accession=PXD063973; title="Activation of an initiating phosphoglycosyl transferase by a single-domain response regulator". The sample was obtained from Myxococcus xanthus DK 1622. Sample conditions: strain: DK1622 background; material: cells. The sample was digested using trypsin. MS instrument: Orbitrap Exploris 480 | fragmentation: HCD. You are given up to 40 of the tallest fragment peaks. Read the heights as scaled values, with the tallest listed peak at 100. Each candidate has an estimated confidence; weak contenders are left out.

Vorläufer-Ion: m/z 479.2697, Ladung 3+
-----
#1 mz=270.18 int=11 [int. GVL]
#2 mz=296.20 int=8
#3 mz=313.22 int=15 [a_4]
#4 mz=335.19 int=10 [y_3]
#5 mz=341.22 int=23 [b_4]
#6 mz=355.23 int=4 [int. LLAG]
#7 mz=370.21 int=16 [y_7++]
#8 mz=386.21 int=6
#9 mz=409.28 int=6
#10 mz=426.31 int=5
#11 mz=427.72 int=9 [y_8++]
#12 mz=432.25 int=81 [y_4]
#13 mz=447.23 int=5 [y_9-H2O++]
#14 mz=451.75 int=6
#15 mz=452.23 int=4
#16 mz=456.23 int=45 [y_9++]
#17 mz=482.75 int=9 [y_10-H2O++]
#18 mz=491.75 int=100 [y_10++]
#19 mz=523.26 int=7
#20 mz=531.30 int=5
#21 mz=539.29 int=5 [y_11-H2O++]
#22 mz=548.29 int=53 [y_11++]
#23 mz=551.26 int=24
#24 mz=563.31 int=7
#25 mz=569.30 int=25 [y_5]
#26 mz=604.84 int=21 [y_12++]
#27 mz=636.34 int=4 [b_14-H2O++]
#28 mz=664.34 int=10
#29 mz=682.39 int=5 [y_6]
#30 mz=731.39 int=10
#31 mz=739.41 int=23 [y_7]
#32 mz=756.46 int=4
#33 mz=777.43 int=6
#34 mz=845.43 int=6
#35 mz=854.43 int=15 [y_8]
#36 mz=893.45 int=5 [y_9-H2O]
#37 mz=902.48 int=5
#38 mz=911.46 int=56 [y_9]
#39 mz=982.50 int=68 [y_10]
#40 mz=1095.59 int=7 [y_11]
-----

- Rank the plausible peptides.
    AGVLLAGDGLHPSTK (confidence 99%)